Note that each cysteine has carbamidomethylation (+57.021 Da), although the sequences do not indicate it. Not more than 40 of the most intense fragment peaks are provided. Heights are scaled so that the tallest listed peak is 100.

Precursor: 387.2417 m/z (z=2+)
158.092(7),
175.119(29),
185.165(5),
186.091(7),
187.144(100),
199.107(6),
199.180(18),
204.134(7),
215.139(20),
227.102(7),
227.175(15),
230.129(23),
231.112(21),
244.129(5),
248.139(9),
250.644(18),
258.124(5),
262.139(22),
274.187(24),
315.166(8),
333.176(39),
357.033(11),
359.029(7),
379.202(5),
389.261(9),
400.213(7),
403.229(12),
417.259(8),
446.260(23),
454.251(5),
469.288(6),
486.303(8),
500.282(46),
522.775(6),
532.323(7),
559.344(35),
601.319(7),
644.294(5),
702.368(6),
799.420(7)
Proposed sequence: TLIIADK (98%)
Modified residues: none
Calculated monoisotopic mass: 772.4695 Da
Intensity explained: 46%
Protein: FeS assembly protein SufB (sufB, Q5LRV0)
Residues: 248-254
Observed mass: 772.469 Da
Order not shown by the fragments: T1-L2, D6-K7
Interpreted peaks:
187.14 a(2)
199.18 int LI-CO
215.14 b(2)
227.18 int LI
244.13 y(2)-H2O
262.14 y(2)
315.17 y(3)-H2O
333.18 y(3)
446.26 y(4)
559.34 y(5)

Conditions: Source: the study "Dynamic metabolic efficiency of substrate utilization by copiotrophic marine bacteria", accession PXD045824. Species in the dataset: Alteromonas macleodii and Ruegeria pomeroyi DSS-3. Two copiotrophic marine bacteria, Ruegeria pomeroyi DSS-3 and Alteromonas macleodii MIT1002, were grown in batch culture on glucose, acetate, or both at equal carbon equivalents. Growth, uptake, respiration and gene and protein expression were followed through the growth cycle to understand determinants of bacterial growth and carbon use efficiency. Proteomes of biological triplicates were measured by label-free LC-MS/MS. Cleavage enzyme: trypsin. The peptides were measured on Orbitrap Fusion.